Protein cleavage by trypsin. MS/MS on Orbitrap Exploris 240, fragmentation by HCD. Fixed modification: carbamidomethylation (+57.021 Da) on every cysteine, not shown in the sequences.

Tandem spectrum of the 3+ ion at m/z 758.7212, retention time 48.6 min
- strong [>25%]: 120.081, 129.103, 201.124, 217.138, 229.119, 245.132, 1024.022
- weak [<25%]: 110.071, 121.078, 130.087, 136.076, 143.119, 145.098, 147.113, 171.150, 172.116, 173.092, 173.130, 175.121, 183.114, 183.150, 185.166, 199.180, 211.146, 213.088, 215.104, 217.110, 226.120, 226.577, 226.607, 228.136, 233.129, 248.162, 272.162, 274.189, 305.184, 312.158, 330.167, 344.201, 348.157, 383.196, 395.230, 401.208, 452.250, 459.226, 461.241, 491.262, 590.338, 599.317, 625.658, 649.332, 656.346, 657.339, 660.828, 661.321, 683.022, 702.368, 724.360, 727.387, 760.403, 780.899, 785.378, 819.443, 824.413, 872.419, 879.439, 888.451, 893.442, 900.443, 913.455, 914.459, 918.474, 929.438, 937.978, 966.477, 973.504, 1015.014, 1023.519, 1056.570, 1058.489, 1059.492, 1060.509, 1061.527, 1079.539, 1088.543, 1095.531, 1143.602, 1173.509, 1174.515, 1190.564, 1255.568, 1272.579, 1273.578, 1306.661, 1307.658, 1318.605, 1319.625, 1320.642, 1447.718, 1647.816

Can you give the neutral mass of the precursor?
2273.142 Da = 3 × (m/z − 1.00728).

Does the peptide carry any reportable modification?
No, there is none to report.

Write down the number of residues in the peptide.
The peptide has 20 residues.

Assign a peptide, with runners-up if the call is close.
VETAVQSLKEEFGEHVWGTK
P(correct): 0.99

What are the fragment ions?
201.124 = a2, 229.119 = b2, 129.103 = y1-H2O, 120.081 = imm F, 147.113 = y1, 491.262 = y4, 879.439 = y15-NH3²⁺, 110.071 = imm H, 248.162 = y2, 330.167 = b3, 130.087 = y1-NH3, 305.184 = y3, 383.196 = b4-H2O, 1060.509 = y9, 1079.539 = y19-NH3²⁺, 312.158 = b3-H2O, 727.387 = y6, 272.162 = int TAV, 401.208 = b4, 1023.519 = y18²⁺, 1015.014 = y18-NH3²⁺, 1318.605 = y11, 590.338 = y5, 913.455 = y8
Likely also present: MIVDEGSEGFGFTK [z=2] - 245.132 = b2, 344.201 = b3, 395.230 = y3, 452.250 = y4, 459.226 = b4, 599.317 = y5, 656.346 = y6, 872.419 = y8, 929.438 = y9, 1173.509 = y11, 1272.579 = y12